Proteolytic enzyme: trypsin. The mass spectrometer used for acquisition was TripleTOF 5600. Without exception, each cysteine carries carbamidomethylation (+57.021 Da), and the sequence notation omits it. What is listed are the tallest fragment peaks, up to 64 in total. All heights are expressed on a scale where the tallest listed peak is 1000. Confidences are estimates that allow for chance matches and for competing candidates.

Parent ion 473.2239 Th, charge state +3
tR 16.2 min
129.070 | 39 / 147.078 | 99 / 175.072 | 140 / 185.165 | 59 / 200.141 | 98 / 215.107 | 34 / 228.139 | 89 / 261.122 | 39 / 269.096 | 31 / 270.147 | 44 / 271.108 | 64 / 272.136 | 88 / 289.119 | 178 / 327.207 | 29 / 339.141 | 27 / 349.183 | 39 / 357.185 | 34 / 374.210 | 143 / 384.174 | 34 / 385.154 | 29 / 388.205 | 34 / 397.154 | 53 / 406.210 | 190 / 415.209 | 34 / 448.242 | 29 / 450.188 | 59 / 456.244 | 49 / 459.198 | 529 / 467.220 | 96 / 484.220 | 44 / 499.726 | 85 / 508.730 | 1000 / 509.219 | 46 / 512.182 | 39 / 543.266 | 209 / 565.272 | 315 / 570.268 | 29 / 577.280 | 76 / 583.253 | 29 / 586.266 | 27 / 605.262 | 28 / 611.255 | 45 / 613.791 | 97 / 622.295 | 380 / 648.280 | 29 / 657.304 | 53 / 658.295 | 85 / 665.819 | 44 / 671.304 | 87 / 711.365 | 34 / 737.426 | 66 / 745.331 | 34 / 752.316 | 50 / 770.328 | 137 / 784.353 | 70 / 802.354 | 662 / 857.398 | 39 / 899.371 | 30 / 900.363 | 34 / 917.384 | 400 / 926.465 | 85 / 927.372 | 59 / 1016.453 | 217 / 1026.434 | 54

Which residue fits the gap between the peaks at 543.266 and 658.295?
The gap comes to 115.029. The residue that fits is aspartate (D), residue mass 115.027.

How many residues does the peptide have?
Peptide length = 14 residues.

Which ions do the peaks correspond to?
y3 at 349.18; y4 at 406.21; y5 at 543.27; y5 2+ at 272.14; y6 at 658.30; y7 at 745.33; y8 at 802.35; y9 at 917.38; y9 2+ at 459.20; y10 at 1016.45; y10 2+ at 508.73; y11 2+ at 565.27; y12 2+ at 622.30; y13 2+ at 665.82; b2 at 175.07; b3 at 289.12; y9-H2O at 899.37; y9-NH3 at 900.36; y9-H2O 2+ at 450.19; y10-H2O 2+ at 499.73; y13-NH3 2+ at 657.30; b3-H2O at 271.11; a2 at 147.08; a3 at 261.12; p-H2O 3+ at 467.22; NI-CO internal at 200.14; VD internal at 215.11; NI internal at 228.14; NIV internal at 327.21; GSDH internal at 397.15

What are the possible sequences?
SSNIVDGSDHGSSR, 99%

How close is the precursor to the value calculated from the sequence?
Since the calculated m/z is 473.2149, the error works out to +19.0 ppm.

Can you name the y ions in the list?
y3, y4, y5, y6, y7, y8, y9, y10, y11, y12 and y13.